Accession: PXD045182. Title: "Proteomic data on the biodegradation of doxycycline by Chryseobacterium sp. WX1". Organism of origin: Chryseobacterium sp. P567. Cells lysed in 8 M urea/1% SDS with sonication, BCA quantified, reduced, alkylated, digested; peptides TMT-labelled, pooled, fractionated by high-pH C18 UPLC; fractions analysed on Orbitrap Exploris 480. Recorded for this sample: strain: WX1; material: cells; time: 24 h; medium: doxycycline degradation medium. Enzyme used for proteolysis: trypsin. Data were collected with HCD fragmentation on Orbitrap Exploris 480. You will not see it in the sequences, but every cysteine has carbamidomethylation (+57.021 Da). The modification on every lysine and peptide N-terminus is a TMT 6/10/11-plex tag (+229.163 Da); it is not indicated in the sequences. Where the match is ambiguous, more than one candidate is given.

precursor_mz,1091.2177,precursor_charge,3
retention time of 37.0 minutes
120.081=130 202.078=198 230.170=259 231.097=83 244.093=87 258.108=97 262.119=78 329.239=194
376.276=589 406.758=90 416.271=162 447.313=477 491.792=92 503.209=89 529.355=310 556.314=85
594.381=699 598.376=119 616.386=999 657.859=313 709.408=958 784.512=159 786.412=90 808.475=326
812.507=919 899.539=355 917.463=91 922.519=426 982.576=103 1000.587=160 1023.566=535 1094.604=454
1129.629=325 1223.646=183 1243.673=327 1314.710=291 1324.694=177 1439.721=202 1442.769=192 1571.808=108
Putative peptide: VSLSPVSTENAQENFDTEATNVDFAK
P(correct): 99%
PTMs: only the fixed ones | Elemental formula: C136[13C]8H225N33[15N]2O51 | Error: +0.5 ppm | Intensity explained: 91% | Cleavages seen: 23 of 25
Fragment assignments: 376.276 -> y1 | 447.313 -> y2 | 594.381 -> y3 | 709.408 -> y4 | 808.475 -> y5 | 922.519 -> y6 | 1023.566 -> y7 | 1094.604 -> y8 | 1223.646 -> y9 | 1324.694 -> y10 | 1439.721 -> y11 | 329.239 -> b1 | 416.271 -> b2 | 529.355 -> b3 | 616.386 -> b4 | 812.507 -> b6 | 899.539 -> b7 | 1000.587 -> b8 | 1129.629 -> b9 | 1243.673 -> b10 | 1314.710 -> b11 | 1442.769 -> b12 | 1571.808 -> b13 | 598.376 -> b4-H2O | 982.576 -> b8-H2O | 784.512 -> a6 | 231.097 -> int TE | 244.093 -> int EN | 258.108 -> int QE | 262.119 -> int NF | 120.081 -> imm F | 230.170 -> tag ion